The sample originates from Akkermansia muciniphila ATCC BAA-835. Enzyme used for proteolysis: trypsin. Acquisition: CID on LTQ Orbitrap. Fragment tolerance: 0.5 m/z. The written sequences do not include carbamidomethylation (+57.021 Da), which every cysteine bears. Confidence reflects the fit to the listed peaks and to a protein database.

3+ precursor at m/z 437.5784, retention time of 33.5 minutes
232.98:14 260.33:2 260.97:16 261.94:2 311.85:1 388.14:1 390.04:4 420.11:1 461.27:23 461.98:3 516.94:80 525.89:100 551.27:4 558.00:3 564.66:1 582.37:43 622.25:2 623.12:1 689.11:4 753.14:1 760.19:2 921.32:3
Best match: FLEPAMAYLKK (99%)
Modified residues: none
Precursor mass error: +2.2 ppm
From protein: Beta-galactosidase (Amuc_1686, B2UM60)
Neutral mass: 1309.713 Da
Order not fixed by the main ion series: P4-A5, L9-K11
Fragment ions: [(525.89, "y9^2+"), (582.37, "y10^2+"), (461.27, "y8^2+"), (260.97, "b2"), (232.98, "a2"), (390.04, "b3"), (689.11, "b6"), (551.27, "y4"), (558.00, "b5"), (461.98, "b8^2+"), (921.32, "y8"), (622.25, "y5"), (760.19, "b7"), (623.12, "y5 13C"), (388.14, "y3")]